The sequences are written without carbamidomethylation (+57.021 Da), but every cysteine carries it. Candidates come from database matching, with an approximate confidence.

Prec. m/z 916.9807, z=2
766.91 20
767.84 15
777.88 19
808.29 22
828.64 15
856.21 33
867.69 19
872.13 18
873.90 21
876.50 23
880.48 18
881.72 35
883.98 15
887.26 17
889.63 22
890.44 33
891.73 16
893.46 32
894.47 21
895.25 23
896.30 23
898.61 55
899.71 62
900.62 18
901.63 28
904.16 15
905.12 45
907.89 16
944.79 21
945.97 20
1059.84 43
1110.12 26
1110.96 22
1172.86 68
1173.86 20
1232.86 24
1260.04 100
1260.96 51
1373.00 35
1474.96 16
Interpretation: APEYLSLDDEVLEIVK
Estimated confidence: 99%
Calculated mass: 1831.9455 Da | Error: +0.7 ppm | Share of listed intensity explained: 38% | Precursor neutral mass: 1831.947 Da | Order not fixed by the main ion series: P2-Y4, D9-V11, L12-E13, I14-K16
Peak labels:
ion	m/z
y(15)^2	881.72
b(8)	889.63
y(8)	944.79
y(9)	1059.84
y(10)	1172.86
y(10) M+1	1173.86
b(11)	1232.86
y(11)	1260.04
y(11) M+1	1260.96
y(12)	1373.00
b(13)	1474.96

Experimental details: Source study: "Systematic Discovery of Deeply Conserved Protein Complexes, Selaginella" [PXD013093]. The sample is from Selaginella moellendorffii. The sample: run type: fraction series; material: green tissue; extract: native protein extract, size exclusion chromatography; fraction: SEC fraction 30. Digestion was done with trypsin. For these measurements the instrument was Orbitrap Fusion Lumos. Fragment masses are of low resolution, good to about 0.5 m/z.